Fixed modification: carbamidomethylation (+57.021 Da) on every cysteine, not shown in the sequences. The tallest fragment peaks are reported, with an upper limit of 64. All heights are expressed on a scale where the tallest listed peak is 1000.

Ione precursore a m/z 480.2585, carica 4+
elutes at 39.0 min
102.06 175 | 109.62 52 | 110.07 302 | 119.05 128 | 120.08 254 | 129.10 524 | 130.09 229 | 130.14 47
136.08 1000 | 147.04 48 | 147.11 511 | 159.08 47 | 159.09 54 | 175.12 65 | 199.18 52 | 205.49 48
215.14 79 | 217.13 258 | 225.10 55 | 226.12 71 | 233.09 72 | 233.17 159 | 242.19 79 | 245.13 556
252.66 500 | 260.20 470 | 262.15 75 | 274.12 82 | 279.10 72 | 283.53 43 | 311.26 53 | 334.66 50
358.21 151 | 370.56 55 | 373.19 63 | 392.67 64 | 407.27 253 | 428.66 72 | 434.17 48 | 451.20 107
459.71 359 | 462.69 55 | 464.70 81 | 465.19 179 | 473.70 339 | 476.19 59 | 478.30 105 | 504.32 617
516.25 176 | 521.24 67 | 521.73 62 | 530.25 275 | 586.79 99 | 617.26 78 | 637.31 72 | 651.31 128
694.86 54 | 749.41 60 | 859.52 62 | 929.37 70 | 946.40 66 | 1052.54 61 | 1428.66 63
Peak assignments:
147.11	y1+
260.20	y2+
407.27	y3+
504.32	y4+
252.66	y4++
370.56	y9+++
279.10	b2+
946.40	b8+
473.70	b8++
530.25	b9++
586.79	b10++
651.31	b11++
129.10	y1-H2O+
130.09	y1-NH3+
242.19	y2-H2O+
478.30	y8-NH3++
929.37	b8-NH3+
464.70	b8-H2O++
465.19	b8-NH3++
521.73	b9-NH3++
217.13	internal-PF-CO
225.10	internal-SH
245.13	internal-PF
358.21	internal-LPF
102.06	E immonium
110.07	H immonium
120.08	F immonium
136.08	Y immonium
Top candidate: YDKNSNSHIIELPFIK [0.99]
Mods: none | Calculated mass: 1916.9996 Da | Mass error: +2.7 ppm | Matched intensity: 73% | Backbone bonds with an ion: 10 of 15 | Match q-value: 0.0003 | Protein match: Apolipoprotein B-100 (apoba, A0A1S3SQ44) | Protein positions: 2005-2020 | Species: Salmo salar | Stretches of unproven order: Y1-D2, K3-S7

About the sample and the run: In terms of species, the sample is from Salmo salar. Sample details: material: blood serum. The protease used was trypsin. Mass spectrometer: Q Exactive. Fragmentation method: HCD.